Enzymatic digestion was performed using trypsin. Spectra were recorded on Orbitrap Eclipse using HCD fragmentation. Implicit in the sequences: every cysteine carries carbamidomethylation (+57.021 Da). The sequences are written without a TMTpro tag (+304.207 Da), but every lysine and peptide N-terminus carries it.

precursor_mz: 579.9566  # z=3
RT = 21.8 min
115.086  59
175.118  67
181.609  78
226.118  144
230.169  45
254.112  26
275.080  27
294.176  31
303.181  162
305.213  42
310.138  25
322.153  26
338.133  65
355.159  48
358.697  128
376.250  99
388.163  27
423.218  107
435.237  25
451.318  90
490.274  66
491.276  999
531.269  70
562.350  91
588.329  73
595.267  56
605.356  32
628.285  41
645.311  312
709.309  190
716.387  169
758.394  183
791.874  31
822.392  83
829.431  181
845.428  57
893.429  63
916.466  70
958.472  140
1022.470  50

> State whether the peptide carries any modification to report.
Yes, it bears oxidation on M11.

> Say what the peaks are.
175.118 (y1+), 226.118 (PQ internal), 275.080 (NC internal), 305.213 (intact tag), 322.153 (y2+), 355.159 (y5++), 376.250 (b1+), 388.163 (INC internal), 435.237 (y3+), 491.276 (b2+), 531.269 (y4-CH4SO+), 588.329 (b3+), 595.267 (y4+), 645.311 (y5-CH4SO+), 709.309 (y5+), 716.387 (b4+), 758.394 (y6-CH4SO+), 822.392 (y6+), 829.431 (y7-CH4SO+), 845.428 (b5+), 893.429 (y7+), 916.466 (b6+), 958.472 (y8-CH4SO+), 1022.470 (y8+)

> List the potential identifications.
{"ADPQEAINCLM(+15.99)R": "99%"}

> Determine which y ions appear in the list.
y1, y2, y3, y4, y5, y6, y7 and y8.